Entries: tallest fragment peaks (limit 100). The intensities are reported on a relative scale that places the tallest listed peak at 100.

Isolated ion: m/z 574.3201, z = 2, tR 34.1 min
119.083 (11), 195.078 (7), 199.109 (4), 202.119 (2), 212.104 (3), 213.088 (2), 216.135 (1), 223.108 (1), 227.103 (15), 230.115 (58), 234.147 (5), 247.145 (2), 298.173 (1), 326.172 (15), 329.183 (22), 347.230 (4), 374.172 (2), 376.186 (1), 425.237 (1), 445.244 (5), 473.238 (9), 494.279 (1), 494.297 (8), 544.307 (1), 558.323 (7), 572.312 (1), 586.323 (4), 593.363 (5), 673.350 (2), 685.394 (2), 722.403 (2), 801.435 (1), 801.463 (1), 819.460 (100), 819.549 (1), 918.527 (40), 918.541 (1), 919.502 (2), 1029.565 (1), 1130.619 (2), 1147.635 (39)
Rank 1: TQVPEVFLSK
Certainty: 99%
PTMs: none; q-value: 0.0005; Protein match: Vitamin D-binding protein (Gc, P21614); Location: 354-363; Precursor neutral mass: 1146.626 Da; Order taken from the database: T1-Q2, S9-K10
Identified fragments: 819.460 y7+, 230.115 b2+, 918.527 y8+, 1147.635 precursor+, 329.183 b3+, 326.172 internal VPE, 227.103 internal PE, 473.238 internal PEVF, 494.297 y4+, 593.363 y5+, 234.147 y2+, 586.323 internal PEVFL, 199.109 internal PE-CO, 347.230 y3+, 212.104 b2-H2O+, 722.403 y6+, 213.088 b2-NH3+, 247.145 internal VF, 202.119 a2+, 425.237 internal VPEV, 216.135 y2-H2O+, 1029.565 y9-NH3+, 801.463 y7-H2O+, 376.186 internal EVF

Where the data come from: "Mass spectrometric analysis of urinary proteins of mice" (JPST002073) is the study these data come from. Source species: Mus musculus. The sample: material: urine. Digestion of the proteins employed trypsin. Which instrument? TripleTOF 5600.